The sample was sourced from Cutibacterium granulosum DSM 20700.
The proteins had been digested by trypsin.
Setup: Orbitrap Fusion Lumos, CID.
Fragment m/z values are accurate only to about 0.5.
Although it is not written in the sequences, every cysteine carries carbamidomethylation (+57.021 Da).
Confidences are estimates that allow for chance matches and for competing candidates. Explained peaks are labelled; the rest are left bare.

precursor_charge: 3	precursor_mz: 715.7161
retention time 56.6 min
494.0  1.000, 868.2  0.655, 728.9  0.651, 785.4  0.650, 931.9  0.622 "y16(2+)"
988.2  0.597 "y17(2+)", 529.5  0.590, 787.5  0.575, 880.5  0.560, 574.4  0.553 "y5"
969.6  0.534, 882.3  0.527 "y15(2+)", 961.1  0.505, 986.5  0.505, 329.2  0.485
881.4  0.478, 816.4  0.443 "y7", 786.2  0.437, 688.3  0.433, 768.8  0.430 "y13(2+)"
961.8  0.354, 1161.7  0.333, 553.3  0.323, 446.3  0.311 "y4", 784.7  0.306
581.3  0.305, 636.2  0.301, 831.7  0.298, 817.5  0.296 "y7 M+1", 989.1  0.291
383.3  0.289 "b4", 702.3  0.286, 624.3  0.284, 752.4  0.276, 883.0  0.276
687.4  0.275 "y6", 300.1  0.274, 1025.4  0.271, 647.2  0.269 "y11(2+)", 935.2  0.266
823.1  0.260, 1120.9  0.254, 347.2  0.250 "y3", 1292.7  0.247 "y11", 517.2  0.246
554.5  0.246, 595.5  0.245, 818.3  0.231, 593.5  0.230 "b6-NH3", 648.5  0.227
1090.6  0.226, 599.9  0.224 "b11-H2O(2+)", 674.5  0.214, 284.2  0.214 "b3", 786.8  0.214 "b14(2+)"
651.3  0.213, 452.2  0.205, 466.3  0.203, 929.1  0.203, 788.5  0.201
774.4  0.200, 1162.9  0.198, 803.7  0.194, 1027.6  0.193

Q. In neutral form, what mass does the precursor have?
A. The neutral mass is 2144.126 Da, from (m/z − 1.00728) × 3.

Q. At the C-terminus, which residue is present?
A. It is arginine (R).

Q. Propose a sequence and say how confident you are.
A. VALVNLDQHEPIELQVGDR
Confidence in the match: near certain, 99%
Competing matches: none close

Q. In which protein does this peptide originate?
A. Deoxyuridine 5'-triphosphate nucleotidohydrolase (dut, U1GJK8), residues 89 to 107.

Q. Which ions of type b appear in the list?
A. b3, b4 and b14.

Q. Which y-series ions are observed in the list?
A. y3, y4, y5, y6, y7, y11, y13, y15, y16 and y17.

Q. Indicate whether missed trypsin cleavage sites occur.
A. Zero.